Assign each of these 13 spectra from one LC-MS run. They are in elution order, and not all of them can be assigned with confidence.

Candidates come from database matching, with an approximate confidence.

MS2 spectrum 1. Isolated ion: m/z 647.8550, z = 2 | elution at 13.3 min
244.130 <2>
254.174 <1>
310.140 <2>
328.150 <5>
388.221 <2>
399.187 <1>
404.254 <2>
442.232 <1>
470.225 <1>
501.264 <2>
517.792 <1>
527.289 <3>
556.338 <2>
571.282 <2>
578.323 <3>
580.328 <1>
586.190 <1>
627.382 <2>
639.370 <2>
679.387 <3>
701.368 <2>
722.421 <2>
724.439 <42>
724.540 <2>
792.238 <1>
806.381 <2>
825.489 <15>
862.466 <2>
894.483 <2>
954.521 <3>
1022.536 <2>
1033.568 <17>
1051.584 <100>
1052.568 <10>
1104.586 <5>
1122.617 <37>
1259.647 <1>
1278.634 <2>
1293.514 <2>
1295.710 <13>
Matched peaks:
| m/z | ion |
|---|---|
| 244.130 | b3 |
| 310.140 | internal-PET-H2O |
| 328.150 | internal-PET |
| 399.187 | internal-APET |
| 442.232 | a5 |
| 470.225 | b5 |
| 556.338 | y6 |
| 571.282 | b6 |
| 627.382 | y7 |
| 724.439 | y8 |
| 825.489 | y9 |
| 954.521 | y10 |
| 1033.568 | y11-H2O |
| 1051.584 | y11 |
| 1104.586 | y12-H2O |
| 1122.617 | y12 |
Peptide: TAAPETPAPAAAVK 99%
Molecular formula: C57H95N15O19
Calculated mass: 1293.6929 Da
Intensity explained: 79%

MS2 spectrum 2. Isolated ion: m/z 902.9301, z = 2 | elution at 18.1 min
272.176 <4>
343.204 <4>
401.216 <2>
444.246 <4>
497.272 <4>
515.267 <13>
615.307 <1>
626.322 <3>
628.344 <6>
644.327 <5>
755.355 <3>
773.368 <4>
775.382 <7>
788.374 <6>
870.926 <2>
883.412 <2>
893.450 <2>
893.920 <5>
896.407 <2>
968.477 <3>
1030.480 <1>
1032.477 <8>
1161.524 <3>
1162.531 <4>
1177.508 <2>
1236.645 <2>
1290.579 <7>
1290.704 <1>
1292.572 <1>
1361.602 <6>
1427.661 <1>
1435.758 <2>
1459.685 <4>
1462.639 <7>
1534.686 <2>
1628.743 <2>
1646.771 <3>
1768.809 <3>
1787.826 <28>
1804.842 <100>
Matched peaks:
| m/z | ion |
|---|---|
| 272.176 | y2 |
| 343.204 | b4 |
| 401.216 | y3 |
| 444.246 | b5 |
| 497.272 | b6-H2O |
| 515.267 | y4 |
| 626.322 | b7-H2O |
| 628.344 | y5 |
| 644.327 | b7 |
| 755.355 | b8-H2O |
| 773.368 | b8 |
| 775.382 | y6 |
| 788.374 | y13++ |
| 870.926 | parent-CH4SO++ |
| 883.412 | b9-H2O |
| 893.920 | parent-H2O++ |
| 968.477 | y8-CH4SO |
| 1030.480 | b10 |
| 1032.477 | y8 |
| 1161.524 | y9 |
| 1162.531 | y9 isotope |
| 1177.508 | b11 |
| 1290.579 | b12 |
| 1361.602 | y11 |
| 1462.639 | y12 |
| 1628.743 | y14-H2O |
| 1646.771 | y14 |
| 1804.842 | parent |
Peptide: SAALTAEEQEM[+15.9949]LNEPR 99%
Molecular formula: C73H121N21O30S
Calculated mass: 1803.8309 Da
Intensity explained: 82%

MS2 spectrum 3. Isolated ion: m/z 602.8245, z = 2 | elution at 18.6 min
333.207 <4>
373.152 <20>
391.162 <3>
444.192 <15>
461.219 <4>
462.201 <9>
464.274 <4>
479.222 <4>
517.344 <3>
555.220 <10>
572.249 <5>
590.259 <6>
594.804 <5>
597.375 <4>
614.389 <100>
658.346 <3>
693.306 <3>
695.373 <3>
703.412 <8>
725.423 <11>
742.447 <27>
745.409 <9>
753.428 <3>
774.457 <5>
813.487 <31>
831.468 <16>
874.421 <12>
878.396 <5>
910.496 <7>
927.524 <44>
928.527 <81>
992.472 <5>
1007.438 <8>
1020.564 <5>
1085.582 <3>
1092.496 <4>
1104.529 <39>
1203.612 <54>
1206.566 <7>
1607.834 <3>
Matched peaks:
| m/z | ion |
|---|---|
| 373.152 | b3-H2O |
| 391.162 | b3 |
| 444.192 | b4-H2O |
| 461.219 | internal-FNAQ |
| 462.201 | b4 |
| 464.274 | y9++ |
| 517.344 | y5 |
| 572.249 | b5-H2O |
| 590.259 | b5 |
| 614.389 | y6 |
| 725.423 | y7-NH3 |
| 742.447 | y7 |
| 813.487 | y8 |
| 910.496 | y9-NH3 |
| 927.524 | y9 |
| 928.527 | y9 isotope |
Peptide: EFNAQPALVSK isolated at M+1 99%
Molecular formula: C54H86N14O17
Calculated mass: 1202.6295 Da
Intensity explained: 62%

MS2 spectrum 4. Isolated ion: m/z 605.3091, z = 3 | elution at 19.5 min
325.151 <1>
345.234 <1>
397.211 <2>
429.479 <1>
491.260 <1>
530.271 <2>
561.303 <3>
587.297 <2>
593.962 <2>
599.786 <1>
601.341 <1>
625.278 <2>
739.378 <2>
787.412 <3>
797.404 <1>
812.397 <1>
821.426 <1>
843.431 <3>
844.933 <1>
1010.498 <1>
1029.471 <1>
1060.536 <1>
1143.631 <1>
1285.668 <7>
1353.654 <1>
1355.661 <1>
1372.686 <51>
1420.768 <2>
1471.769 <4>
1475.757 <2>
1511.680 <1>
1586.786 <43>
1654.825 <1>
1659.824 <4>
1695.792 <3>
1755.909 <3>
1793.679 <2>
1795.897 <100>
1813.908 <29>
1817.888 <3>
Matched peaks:
| m/z | ion |
|---|---|
| 325.151 | b3-H2O |
| 491.260 | y13+++ |
| 561.303 | y5 |
| 843.431 | y15++ |
| 1010.498 | b9-NH3 |
| 1285.668 | y11 |
| 1355.661 | y12-NH3 |
| 1372.686 | y12 |
| 1471.769 | y13 |
| 1586.786 | y14 |
| 1813.908 | parent |
Peptide: QVDVSNLRDPETDAVR 90%
Molecular formula: C74H124N24O29
Calculated mass: 1812.8966 Da
Intensity explained: 49%

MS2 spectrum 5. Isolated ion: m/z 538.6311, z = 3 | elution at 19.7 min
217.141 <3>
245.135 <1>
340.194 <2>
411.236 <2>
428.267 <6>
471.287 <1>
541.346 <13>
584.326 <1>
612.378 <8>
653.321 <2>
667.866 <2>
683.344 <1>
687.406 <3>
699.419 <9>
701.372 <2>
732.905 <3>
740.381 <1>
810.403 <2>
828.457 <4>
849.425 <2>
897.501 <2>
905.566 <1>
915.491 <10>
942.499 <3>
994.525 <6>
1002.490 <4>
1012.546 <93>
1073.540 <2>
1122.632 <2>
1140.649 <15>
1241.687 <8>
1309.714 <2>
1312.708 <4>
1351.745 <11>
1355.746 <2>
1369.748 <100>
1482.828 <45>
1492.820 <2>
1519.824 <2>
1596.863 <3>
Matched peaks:
| m/z | ion |
|---|---|
| 217.141 | a2 |
| 245.135 | b2 |
| 411.236 | y4-NH3 |
| 428.267 | y4 |
| 541.346 | y5 |
| 584.326 | b6-H2O |
| 612.378 | y6 |
| 699.419 | y7 |
| 732.905 | y15-H2O++ |
| 828.457 | y8 |
| 915.491 | y9 |
| 994.525 | y10-H2O |
| 1002.490 | b10 |
| 1012.546 | y10 |
| 1073.540 | b11 |
| 1122.632 | y11-H2O |
| 1140.649 | y11 |
| 1241.687 | y12 |
| 1312.708 | y13 |
| 1351.745 | y14-H2O |
| 1369.748 | y14 |
| 1482.828 | y15 |
Peptide: MLGATKPSESALGT[-18.0106]IR 85%
Molecular formula: C69H120N20O22S
Calculated mass: 1612.8607 Da
Intensity explained: 91%

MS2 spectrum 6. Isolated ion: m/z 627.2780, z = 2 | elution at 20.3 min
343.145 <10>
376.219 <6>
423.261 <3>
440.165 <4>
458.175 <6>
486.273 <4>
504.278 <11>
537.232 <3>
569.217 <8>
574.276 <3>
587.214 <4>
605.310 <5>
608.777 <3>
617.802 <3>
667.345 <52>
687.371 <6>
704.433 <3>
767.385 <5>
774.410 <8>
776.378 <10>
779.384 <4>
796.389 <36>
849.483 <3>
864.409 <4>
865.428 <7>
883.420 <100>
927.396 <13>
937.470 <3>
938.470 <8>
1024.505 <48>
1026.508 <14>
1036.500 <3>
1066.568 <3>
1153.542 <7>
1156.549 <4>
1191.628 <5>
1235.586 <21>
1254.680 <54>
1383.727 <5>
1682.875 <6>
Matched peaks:
| m/z | ion |
|---|---|
| 376.219 | y4 |
| 440.165 | b5-H2O |
| 458.175 | b5 |
| 486.273 | y5-H2O |
| 504.278 | y5 |
| 587.214 | b6 |
| 667.345 | y6 |
| 796.389 | y7 |
| 883.420 | y8 |
| 1036.500 | y10-NH3 |
Peptide: C[+39.9949]GGISEYQSAAK 35%

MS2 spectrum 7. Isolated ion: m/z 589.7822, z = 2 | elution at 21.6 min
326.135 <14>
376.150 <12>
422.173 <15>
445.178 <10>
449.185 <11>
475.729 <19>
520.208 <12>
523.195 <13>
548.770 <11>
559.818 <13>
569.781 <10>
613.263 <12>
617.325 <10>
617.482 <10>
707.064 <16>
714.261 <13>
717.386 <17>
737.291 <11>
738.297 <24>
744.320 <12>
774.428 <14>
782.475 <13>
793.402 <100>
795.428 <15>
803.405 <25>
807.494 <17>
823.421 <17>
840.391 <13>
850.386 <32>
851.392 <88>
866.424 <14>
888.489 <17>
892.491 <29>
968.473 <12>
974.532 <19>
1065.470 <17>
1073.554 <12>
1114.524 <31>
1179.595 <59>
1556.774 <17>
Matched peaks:
| m/z | ion |
|---|---|
| 376.150 | b3 |
| 475.729 | y8++ |
| 613.263 | b5-CH4SO |
| 617.325 | y6 |
| 803.405 | y7 |
| 840.391 | b8-CH4SO |
| 1065.470 | y9 |
Peptide: LN[+0.9840]M[+15.9949]WDIGGQK 80%

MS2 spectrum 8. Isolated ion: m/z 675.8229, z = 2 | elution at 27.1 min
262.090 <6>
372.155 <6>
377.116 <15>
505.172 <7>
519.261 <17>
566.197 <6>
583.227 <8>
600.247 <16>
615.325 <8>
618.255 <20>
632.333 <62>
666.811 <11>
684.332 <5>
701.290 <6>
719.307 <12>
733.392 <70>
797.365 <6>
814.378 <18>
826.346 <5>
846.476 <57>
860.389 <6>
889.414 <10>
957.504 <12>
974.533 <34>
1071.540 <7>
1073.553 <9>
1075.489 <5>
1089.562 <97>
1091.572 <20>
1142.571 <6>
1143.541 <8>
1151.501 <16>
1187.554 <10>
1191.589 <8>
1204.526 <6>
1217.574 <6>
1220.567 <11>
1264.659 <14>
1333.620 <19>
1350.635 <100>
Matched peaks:
| m/z | ion |
|---|---|
| 262.090 | b2 |
| 377.116 | b3 |
| 505.172 | b4 |
| 519.261 | y4 |
| 600.247 | b5-H2O |
| 615.325 | y5-NH3 |
| 618.255 | b5 |
| 632.333 | y5 |
| 666.811 | parent-H2O++ |
| 701.290 | b6-H2O |
| 719.307 | b6 |
| 733.392 | y6 |
| 814.378 | b7-H2O |
| 846.476 | y7 |
| 889.414 | b8 |
| 957.504 | y8-NH3 |
| 974.533 | y8 |
| 1071.540 | y9-H2O |
| 1075.489 | b9 |
| 1089.562 | y9 |
| 1204.526 | b10 |
| 1350.635 | parent |
Peptide: SC[+71.0371]DQLTLGWEK 75%

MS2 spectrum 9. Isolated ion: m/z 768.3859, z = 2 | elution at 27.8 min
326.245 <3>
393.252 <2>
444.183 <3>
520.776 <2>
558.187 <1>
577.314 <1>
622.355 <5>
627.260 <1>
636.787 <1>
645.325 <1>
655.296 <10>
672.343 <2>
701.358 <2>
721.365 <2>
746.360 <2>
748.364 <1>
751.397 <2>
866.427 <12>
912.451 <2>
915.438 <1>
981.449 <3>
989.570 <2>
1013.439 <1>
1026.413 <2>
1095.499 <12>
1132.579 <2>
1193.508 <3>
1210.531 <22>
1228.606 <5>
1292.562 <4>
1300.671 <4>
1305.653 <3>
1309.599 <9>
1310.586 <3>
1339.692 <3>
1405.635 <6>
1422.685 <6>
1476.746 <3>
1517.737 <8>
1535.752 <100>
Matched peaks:
| m/z | ion |
|---|---|
| 326.245 | b3 |
| 393.252 | y3 |
| 622.355 | y6 |
| 655.296 | y12++ |
| 751.397 | y7 |
| 866.427 | y8 |
| 981.449 | y9 |
| 1095.499 | y10 |
| 1193.508 | y11-NH3 |
| 1210.531 | y11 |
| 1292.562 | y12-NH3 |
| 1309.599 | y12 |
| 1405.635 | y13-NH3 |
| 1422.685 | y13 |
Peptide: LLVDNDDEGATFVK 99%
Molecular formula: C67H106N16O25
Calculated mass: 1534.7515 Da
Intensity explained: 38%

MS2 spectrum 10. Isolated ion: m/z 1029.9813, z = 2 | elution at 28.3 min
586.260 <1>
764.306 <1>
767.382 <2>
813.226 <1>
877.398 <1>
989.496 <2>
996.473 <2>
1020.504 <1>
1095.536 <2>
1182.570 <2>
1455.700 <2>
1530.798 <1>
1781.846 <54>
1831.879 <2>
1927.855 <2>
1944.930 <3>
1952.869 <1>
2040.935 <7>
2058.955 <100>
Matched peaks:
| m/z | ion |
|---|---|
| 586.260 | b6-H2O |
| 764.306 | b7 |
| 767.382 | y7 |
| 877.398 | b8 |
| 996.473 | y9 |
| 1095.536 | y10 |
| 1182.570 | y11 |
| 1455.700 | y13 |
| 1781.846 | y17 |
| 1927.855 | y18-NH3 |
| 1944.930 | y18 |
| 2058.955 | parent |
Peptide: NYPGTAC[+57.0215]ISVN[+0.9840]NYGDVVSK 45%; else NYPGTAC[+57.0215]ISVNN[+0.9840]YGDVVSK 40%
The peaks do not settle the modification site.

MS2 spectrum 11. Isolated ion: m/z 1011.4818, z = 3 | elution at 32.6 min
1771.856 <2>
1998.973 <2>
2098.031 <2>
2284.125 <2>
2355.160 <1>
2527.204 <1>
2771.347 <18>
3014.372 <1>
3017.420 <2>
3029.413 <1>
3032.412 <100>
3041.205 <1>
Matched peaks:
| m/z | ion |
|---|---|
| 1771.856 | y16 |
| 1998.973 | y18 |
| 2098.031 | y19 |
| 2284.125 | y20 |
| 2355.160 | y21 |
| 2527.204 | y23 |
| 2771.347 | y25 |
| 3032.412 | parent |
Peptide: TC[+57.0215]PFGDAWVQVPTATNTAHSLVE[+14.0157]C[+57.0215]SNR 30%

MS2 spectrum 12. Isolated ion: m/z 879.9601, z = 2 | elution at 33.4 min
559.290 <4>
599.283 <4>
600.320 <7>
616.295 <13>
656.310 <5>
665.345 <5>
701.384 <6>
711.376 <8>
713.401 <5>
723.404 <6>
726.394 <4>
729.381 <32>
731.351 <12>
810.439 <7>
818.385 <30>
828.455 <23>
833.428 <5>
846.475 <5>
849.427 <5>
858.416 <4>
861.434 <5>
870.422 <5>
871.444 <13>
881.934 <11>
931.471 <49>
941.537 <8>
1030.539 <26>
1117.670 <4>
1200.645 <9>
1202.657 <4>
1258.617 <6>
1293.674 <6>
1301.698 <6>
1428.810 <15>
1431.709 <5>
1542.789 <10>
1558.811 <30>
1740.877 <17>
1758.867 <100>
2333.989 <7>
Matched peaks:
| m/z | ion |
|---|---|
| 600.320 | y6 |
| 616.295 | b6 |
| 701.384 | a7 |
| 711.376 | b7-H2O |
| 729.381 | b7 |
| 731.351 | y7 |
| 810.439 | b8-H2O |
| 818.385 | y8 |
| 828.455 | b8 |
| 871.444 | parent-NH3++ |
| 931.471 | y9 |
| 941.537 | b9 |
| 1030.539 | y10 |
| 1200.645 | y12 |
| 1301.698 | y13 |
| 1558.811 | y15 |
Peptide: SLQETGIVLSMSD[-18.0106]GIAR 60%; else SLQETGIVLSMS[-18.0106]DGIAR 25%
The peaks do not settle the modification site.

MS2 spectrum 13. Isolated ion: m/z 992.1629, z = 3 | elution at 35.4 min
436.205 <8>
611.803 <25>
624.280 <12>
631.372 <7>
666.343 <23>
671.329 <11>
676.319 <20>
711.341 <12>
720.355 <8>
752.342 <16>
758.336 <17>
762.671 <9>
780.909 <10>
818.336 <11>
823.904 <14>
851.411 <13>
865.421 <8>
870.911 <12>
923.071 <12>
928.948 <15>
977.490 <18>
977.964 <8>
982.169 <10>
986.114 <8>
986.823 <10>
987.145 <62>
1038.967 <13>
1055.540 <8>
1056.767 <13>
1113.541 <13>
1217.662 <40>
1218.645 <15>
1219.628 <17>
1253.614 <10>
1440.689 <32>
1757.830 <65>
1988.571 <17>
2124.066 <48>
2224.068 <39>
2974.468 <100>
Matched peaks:
| m/z | ion |
|---|---|
| 436.205 | y4 |
| 611.803 | b11-NH3++ |
| 624.280 | y6 |
| 666.343 | y13++ |
| 676.319 | b12-NH3++ |
| 711.341 | b13-H2O++ |
| 720.355 | b13++ |
| 752.342 | y7 |
| 851.411 | y8 |
| 870.911 | b16-NH3++ |
| 977.490 | b18++ |
| 1219.628 | b23++ |
| 1757.830 | b16 |
| 2124.066 | b20 |
| 2974.468 | parent |
Peptide: N[+0.9840]NVLHQNFAVTEAFGNPVGIVQSTSSDK 45%; else NN[+0.9840]VLHQNFAVTEAFGNPVGIVQSTSSDK 15%; else NNVLHQN[+0.9840]FAVTEAFGNPVGIVQSTSSDK 10%; else NNVLHQ[+0.9840]NFAVTEAFGNPVGIVQSTSSDK 10%
The peaks do not settle the modification site.

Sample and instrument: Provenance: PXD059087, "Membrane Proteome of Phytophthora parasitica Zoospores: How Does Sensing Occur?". Sample from Phytophthora nicotianae. The sample: material: zoospore flagella membrane fraction; time: zoospore stage; medium: V8 liquid medium, then 2% water agar for 7 days, zoospores released in water; extract: membrane-enriched (Mem-PER), SDS-PAGE gel band in-gel tryptic digest. The enzyme used for digestion was trypsin. Instrument used: timsTOF Pro.